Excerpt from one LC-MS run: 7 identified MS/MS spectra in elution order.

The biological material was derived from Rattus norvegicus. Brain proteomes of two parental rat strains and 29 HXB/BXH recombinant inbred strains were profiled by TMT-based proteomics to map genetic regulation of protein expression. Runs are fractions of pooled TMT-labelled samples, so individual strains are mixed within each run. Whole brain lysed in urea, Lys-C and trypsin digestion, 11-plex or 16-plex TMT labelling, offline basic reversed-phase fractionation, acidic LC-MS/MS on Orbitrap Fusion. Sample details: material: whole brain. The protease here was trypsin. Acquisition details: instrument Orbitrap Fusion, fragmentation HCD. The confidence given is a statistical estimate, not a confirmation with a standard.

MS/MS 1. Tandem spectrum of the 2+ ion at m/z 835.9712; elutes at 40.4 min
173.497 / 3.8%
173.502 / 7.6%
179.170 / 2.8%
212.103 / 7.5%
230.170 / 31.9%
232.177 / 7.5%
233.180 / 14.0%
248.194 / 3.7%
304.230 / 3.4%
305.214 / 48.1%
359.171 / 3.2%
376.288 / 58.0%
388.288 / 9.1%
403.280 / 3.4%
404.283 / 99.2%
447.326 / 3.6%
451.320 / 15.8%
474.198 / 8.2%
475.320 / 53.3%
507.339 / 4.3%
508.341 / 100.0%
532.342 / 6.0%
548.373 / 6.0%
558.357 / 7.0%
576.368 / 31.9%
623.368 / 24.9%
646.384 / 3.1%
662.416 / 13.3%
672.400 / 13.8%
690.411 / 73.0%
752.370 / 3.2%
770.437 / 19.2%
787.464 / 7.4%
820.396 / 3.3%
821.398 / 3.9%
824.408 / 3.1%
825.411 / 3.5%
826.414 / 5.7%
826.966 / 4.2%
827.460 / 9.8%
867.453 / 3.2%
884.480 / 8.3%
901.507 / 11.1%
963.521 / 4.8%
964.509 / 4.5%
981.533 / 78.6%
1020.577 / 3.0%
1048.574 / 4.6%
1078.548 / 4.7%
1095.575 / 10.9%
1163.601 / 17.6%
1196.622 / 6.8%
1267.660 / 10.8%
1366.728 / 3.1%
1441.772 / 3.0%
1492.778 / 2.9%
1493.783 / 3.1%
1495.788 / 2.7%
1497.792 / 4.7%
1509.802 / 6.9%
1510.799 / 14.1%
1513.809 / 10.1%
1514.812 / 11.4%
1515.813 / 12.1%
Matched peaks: 212.103 int. NP, 305.214 intact tag, 359.171 int. PNF, 376.288 a1, 404.283 b1, 447.326 a2, 451.320 y1, 474.198 int. PNFD, 475.320 b2, 508.341 y2, 548.373 a3, 558.357 b3-H2O, 576.368 b3, 623.368 y3, 662.416 a4, 672.400 b4-H2O, 690.411 b4, 770.437 y4, 787.464 b5, 826.966 parent-H2O++, 827.460 parent-NH3++, 867.453 y5-NH3, 884.480 y5, 901.507 b6, 963.521 y6-H2O, 964.509 y6-NH3, 981.533 y6, 1020.577 a7, 1048.574 b7, 1078.548 y7-NH3, 1095.575 y7, 1163.601 b8, 1196.622 y8, 1267.660 y9
Sequences that fit:
1. (+304.21)-VATNPNFDGK(+304.21)	secure, 99%
Chemical formula: C62[13C]14H121N15[15N]4O22 | Protein match: Atlastin-1 (Atl1, Q6PST4) | Residues the ladder does not order: none

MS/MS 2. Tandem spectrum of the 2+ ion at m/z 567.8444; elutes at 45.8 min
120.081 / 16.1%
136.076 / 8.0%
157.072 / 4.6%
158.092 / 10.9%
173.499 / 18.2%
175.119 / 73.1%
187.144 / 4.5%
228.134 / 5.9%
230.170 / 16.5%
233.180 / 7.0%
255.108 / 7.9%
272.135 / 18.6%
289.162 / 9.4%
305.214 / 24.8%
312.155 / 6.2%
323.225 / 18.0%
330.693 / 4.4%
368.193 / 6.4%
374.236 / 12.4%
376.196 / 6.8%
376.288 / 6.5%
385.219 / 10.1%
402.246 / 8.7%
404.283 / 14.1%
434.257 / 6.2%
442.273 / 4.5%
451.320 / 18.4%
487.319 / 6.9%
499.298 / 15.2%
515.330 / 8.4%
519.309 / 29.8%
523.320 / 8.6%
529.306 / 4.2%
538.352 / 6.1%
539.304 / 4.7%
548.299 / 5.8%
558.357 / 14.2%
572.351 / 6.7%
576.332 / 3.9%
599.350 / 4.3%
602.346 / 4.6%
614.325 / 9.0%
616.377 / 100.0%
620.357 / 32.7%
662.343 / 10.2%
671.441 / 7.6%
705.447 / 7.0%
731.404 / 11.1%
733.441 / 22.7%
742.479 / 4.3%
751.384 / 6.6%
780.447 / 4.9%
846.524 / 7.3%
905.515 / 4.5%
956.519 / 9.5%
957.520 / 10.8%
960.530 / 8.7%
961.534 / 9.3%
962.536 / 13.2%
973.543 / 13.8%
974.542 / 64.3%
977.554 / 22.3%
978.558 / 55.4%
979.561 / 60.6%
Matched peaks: 158.092 y1-NH3, 175.119 y1, 272.135 y2-NH3, 289.162 y2, 305.214 intact tag, 376.288 a1, 385.219 y3-NH3, 402.246 y3, 404.283 b1, 515.330 y4, 519.309 b2, 599.350 y5-NH3, 602.346 b3-H2O, 616.377 y5, 620.357 b3, 705.447 a4, 731.404 y6, 733.441 b4, 846.524 b5
Sequences that fit:
1. (+304.21)-VDTILNR	secure, 99%
Chemical formula: C43[13C]7H88N12[15N]2O15 | Residues the ladder does not order: none

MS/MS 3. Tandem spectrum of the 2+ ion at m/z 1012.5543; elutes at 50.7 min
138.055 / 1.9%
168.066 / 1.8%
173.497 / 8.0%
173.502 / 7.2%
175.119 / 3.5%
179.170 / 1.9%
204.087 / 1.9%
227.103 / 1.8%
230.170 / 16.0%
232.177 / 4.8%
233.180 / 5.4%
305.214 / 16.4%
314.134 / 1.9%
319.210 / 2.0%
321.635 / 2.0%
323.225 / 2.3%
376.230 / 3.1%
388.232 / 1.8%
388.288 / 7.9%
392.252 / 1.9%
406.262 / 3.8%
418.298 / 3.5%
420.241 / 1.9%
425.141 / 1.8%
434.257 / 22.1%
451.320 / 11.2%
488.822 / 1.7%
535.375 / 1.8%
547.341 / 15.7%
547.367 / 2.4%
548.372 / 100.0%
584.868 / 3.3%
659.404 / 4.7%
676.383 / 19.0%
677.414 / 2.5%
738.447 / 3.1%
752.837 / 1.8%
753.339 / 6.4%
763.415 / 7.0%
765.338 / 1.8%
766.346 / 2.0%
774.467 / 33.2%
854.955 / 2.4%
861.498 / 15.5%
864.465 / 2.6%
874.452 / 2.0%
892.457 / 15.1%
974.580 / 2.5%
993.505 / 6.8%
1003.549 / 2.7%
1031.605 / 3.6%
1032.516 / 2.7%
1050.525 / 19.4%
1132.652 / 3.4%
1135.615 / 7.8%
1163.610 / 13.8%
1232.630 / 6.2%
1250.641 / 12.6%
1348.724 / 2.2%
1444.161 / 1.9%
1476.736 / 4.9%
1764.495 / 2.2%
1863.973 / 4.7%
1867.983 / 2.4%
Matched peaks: 227.103 int. PE, 305.214 intact tag, 314.134 int. SPE, 406.262 a1, 434.257 b1, 451.320 y1, 547.341 b2, 548.372 y2, 659.404 y3-H2O, 676.383 b3, 677.414 y3, 763.415 b4, 774.467 y4, 861.498 y5, 864.465 a5, 874.452 b5-H2O, 892.457 b5, 974.580 y6, 993.505 b6, 1003.549 parent-H2O++, 1031.605 y7, 1032.516 b7-H2O, 1050.525 b7, 1132.652 y8, 1135.615 a8, 1163.610 b8, 1232.630 b9-H2O, 1250.641 b9, 1348.724 y10, 1476.736 b11
Sequences that fit:
1. (+304.21)-ELESETGLSPEPK(+304.21)	secure, 99%
Chemical formula: C76[13C]14H148N16[15N]4O31 | Protein match: Sidekick cell adhesion molecule 1 (Sdk1, A0A8I6A427) | Residues the ladder does not order: none

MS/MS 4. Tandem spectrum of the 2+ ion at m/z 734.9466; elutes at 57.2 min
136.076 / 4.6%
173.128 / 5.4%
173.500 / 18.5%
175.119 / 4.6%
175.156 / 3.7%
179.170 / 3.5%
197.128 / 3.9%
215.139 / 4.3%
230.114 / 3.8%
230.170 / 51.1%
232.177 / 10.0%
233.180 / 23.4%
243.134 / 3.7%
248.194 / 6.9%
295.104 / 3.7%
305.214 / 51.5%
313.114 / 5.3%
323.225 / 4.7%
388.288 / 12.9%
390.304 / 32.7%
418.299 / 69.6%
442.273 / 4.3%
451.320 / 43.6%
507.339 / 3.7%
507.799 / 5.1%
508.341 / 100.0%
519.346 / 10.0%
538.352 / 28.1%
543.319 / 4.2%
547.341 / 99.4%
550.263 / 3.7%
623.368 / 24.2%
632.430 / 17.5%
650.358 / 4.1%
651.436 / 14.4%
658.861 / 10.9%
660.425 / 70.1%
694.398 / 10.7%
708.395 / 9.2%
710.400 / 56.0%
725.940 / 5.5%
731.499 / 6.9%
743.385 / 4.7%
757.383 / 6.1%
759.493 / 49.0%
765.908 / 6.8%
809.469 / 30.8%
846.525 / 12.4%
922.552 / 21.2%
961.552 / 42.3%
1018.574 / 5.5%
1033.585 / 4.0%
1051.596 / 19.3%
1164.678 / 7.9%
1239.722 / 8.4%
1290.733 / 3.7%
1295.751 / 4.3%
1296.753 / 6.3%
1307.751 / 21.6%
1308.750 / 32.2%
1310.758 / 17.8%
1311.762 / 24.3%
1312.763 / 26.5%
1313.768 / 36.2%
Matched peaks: 215.139 int. EI-CO, 243.134 int. EI, 305.214 intact tag, 390.304 a1, 418.299 b1, 451.320 y1, 508.341 y2, 519.346 a2, 547.341 b2, 623.368 y3, 632.430 a3, 660.425 b3, 710.400 y4, 725.940 parent-H2O++, 731.499 a4, 759.493 b4, 809.469 y5, 846.525 b5, 922.552 y6, 961.552 b6, 1018.574 b7, 1033.585 y7-H2O, 1051.596 y7
Sequences that fit:
1. (+304.21)-LEIVSDGK(+304.21)	secure, 99%
Chemical formula: C53[13C]14H115N11[15N]4O20 | Protein match: Glutamate receptor 1 (Gria1, P19490) | Residues the ladder does not order: none

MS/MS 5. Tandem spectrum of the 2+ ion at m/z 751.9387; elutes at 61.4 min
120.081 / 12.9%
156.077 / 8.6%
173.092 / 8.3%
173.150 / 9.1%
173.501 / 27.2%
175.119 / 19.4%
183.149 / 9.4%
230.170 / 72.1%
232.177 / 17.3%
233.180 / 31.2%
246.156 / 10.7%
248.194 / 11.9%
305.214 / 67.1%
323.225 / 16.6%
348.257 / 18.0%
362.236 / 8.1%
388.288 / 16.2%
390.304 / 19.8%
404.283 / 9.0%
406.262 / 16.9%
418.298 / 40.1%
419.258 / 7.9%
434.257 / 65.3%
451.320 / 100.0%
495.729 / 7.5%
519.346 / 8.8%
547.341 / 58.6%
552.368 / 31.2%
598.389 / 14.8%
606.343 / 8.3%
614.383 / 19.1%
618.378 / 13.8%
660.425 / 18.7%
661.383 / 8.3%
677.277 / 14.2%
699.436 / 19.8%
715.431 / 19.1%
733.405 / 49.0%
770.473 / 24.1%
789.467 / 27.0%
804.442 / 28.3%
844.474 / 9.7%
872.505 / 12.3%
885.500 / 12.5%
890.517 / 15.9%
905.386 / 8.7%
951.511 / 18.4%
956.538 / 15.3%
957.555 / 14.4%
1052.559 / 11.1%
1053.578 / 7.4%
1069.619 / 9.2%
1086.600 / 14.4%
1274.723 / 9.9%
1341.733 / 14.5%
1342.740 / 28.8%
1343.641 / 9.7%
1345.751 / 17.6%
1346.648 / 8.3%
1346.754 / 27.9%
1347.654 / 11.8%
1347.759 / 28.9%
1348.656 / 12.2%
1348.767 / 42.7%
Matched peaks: 120.081 immonium F, 305.214 intact tag, 406.262 a1, 434.257 b1, 451.320 y1, 519.346 a2, 547.341 b2, 552.368 y2, 618.378 b3, 699.436 y3, 733.405 b4, 770.473 y4, 804.442 b5, 885.500 y5, 951.511 b6, 956.538 y6, 1052.559 b7, 1069.619 y7
Sequences that fit:
1. (+304.21)-EIADAFTK(+304.21)	secure, 99%
Chemical formula: C56[13C]14H113N11[15N]4O20 | Protein match: 4-trimethylaminobutyraldehyde dehydrogenase (Aldh9a1, Q9JLJ3) | Residues the ladder does not order: none

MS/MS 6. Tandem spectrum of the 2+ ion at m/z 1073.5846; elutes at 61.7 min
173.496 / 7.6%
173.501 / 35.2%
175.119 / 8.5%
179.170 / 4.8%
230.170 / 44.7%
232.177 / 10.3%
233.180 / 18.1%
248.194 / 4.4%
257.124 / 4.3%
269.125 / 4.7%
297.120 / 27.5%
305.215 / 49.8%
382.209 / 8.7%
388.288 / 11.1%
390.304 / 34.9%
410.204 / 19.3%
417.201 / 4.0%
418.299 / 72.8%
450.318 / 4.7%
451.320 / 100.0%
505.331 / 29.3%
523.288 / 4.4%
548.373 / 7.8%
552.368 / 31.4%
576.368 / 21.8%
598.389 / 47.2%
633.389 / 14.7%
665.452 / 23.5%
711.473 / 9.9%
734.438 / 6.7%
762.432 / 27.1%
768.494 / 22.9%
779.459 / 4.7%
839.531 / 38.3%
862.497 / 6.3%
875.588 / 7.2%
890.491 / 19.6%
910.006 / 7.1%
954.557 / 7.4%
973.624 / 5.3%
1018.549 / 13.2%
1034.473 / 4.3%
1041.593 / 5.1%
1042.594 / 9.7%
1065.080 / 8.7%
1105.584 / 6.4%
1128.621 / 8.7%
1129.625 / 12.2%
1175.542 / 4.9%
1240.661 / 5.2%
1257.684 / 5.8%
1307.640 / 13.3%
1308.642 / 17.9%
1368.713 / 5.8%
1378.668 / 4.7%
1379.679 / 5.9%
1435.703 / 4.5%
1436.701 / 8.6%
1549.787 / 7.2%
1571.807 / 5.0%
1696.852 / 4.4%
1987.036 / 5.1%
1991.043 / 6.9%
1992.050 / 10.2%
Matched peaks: 257.124 int. QQ, 305.215 intact tag, 390.304 a1, 418.299 b1, 451.320 y1, 505.331 b2, 548.373 a3, 576.368 b3, 598.389 y2, 633.389 b4, 711.473 y3, 734.438 a5, 762.432 b5, 768.494 y4, 839.531 y5, 862.497 a6, 890.491 b6, 954.557 y6, 1018.549 b7, 1041.593 y7, 1065.080 parent-NH3++, 1105.584 b8, 1128.621 y8, 1129.625 y8 isotope, 1307.640 b10, 1308.642 b10 isotope, 1378.668 b11, 1379.679 b11 isotope, 1435.703 b12
Sequences that fit:
1. (+304.21)-LSAGEQQSSDAGLFK(+304.21)	secure, 99%
Chemical formula: C81[13C]14H154N20[15N]4O31 | Protein match: RNA binding motif protein 6 (Rbm6, A0A8I6A326) | Residues the ladder does not order: none

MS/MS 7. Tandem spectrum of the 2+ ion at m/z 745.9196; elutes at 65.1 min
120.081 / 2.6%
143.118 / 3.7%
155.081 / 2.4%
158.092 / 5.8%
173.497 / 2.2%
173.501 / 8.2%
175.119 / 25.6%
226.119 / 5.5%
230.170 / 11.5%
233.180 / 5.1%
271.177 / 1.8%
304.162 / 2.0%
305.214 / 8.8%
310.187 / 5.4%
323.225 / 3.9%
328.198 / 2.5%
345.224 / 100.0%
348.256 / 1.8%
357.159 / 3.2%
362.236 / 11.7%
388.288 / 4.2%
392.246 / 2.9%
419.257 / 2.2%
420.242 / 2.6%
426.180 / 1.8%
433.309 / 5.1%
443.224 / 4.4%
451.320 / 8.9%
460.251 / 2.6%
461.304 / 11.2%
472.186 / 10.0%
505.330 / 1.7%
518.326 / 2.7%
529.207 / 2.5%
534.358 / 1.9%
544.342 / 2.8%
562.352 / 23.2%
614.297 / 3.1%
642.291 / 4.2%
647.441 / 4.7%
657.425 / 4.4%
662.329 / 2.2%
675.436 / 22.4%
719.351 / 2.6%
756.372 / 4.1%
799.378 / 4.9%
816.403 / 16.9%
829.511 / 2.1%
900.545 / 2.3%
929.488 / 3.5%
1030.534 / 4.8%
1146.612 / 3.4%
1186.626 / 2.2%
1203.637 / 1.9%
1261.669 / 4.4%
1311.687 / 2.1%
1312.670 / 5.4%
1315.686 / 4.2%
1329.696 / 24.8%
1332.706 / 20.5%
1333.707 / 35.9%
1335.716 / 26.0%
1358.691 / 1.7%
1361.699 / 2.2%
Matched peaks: 155.081 int. PG, 158.092 y1-NH3, 175.119 y1, 226.119 int. PGA, 271.177 y2-NH3, 305.214 intact tag, 328.198 y3-NH3, 345.224 y3, 357.159 int. PGAM, 362.236 b1, 433.309 a2, 443.224 y4-NH3, 460.251 y4, 461.304 b2, 472.186 int. PGAMD, 529.207 int. PGAMDG, 534.358 a3, 544.342 b3-H2O, 562.352 b3, 647.441 a4, 657.425 b4-H2O, 662.329 y6, 675.436 b4, 719.351 y7, 799.378 y8-NH3, 816.403 y8, 829.511 b6, 900.545 b7, 929.488 y9, 1030.534 y10, 1146.612 b9, 1203.637 b10
Sequences that fit:
1. (+304.21)-GVTLPGAMDGIR	secure, 99%
Chemical formula: C58[13C]7H112N16[15N]2O19S | Protein match: Sodium-dependent dopamine transporter (Slc6a3, P23977) | Residues the ladder does not order: none